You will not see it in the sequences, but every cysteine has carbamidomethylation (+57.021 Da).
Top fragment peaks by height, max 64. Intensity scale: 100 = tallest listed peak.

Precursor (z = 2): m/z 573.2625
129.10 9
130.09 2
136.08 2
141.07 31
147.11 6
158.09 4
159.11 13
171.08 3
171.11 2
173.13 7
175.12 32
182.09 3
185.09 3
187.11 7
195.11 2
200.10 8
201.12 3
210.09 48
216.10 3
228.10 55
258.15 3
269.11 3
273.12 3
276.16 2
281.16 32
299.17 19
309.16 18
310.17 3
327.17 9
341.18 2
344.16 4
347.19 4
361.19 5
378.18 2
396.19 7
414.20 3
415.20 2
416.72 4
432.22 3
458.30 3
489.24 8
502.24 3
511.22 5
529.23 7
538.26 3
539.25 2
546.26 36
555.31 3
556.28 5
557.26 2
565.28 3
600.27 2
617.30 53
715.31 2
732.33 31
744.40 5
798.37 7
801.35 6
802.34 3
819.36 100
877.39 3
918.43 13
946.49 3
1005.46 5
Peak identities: 175.12 -> y1 +R; 361.19 -> y3 +AD; 432.22 -> y4 +A; 489.24 -> y5 +G; 546.26 -> y6 +G; 617.30 -> y7 +A; 309.16 -> y7++; 732.33 -> y8 +D; 819.36 -> y9 +S; 918.43 -> y10 +V; 1005.46 -> y11 +S; 141.07 -> b2 +(+26)-GG; 228.10 -> b3 +S; 327.17 -> b4 +V; 414.20 -> b5 +S; 529.23 -> b6 +D; 158.09 -> y1-NH3; 273.12 -> y2-NH3; 344.16 -> y3-NH3; 415.20 -> y4-NH3; 715.31 -> y8-NH3; 801.35 -> y9-H2O; 802.34 -> y9-NH3; 210.09 -> b3-H2O; 396.19 -> b5-H2O; 511.22 -> b6-H2O; 200.10 -> a3; 299.17 -> a4; 159.11 -> int. SV-CO; 187.11 -> int. SV
Leading candidate: (+26)-GGSVSDAGGAADR (prob. 90%)
Modifications: an acetaldehyde adduct on the N-terminus; Monoisotopic mass: 1144.5109 Da; Precursor error: -0.4 ppm; Matched intensity: 79%; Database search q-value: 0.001; Protein: vesicle-fusing ATPase (ter94, Q2V0H5); Species: Bombyx mori

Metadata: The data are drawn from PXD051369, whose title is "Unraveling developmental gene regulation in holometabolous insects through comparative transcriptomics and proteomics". The biological material was derived from Bombyx mori. Sample details: material: whole animal; time: pupa, day 3 post-pupation; stage: pupa. Peptides were produced with trypsin as the protease. Which instrument and fragmentation? Orbitrap Exploris 480 and HCD.